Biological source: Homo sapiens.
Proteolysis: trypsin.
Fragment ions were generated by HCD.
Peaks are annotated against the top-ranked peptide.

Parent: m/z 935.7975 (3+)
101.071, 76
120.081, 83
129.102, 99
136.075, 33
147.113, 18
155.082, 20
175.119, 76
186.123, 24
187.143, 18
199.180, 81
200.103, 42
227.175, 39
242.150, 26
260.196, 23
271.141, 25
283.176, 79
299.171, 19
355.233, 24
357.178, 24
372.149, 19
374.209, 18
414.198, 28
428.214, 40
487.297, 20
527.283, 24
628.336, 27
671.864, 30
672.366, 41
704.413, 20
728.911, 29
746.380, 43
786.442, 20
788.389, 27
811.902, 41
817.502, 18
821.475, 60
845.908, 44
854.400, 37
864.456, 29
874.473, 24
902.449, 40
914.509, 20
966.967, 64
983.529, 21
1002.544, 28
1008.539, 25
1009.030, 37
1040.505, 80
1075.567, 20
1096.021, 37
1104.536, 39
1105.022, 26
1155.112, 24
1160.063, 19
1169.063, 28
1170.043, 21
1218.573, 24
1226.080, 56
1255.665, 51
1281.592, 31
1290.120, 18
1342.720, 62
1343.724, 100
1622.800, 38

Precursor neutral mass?
2804.371 Da, obtained as 3 × (m/z − 1.00728).

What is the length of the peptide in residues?
23 residues long.

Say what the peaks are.
  175.12 y1 +R
  746.38 y6
  874.47 y7 +K
  1002.54 y8 +Q
  788.39 y13(2+)
  845.91 y14(2+) +D
  902.45 y15(2+) +L
  966.97 y16(2+) +E
  1040.51 y17(2+) +F
  1104.54 y18(2+) +Q
  1169.06 y19(2+) +E
  1226.08 y20(2+) +N
  1290.12 y21(2+) +Q
  227.18 b2 +LL
  355.23 b3 +Q
  1096.02 y18-17(2+)
  1160.06 y19-18(2+)
  1281.59 y21-17(2+)
  199.18 a2
  372.15 int QNE
  101.07 Q immonium
  120.08 F immonium

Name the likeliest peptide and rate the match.
LLQNEQFELDMEEAIQKAEENKR [secure, 99%]

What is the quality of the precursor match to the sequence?
We calculate m/z 935.7956, so the error is +2.0 ppm.

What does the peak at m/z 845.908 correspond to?
Identity of m/z 845.908: y14(2+) - the last 14 residues (DMEEAIQKAEENKR), charge 2+.

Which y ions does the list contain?
y1, y6, y7, y8, y13, y14, y15, y16, y17, y18, y19, y20 and y21.

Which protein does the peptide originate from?
Meiosis-specific nuclear structural protein 1 (MNS1, Q8NEH6), residues 59 to 81.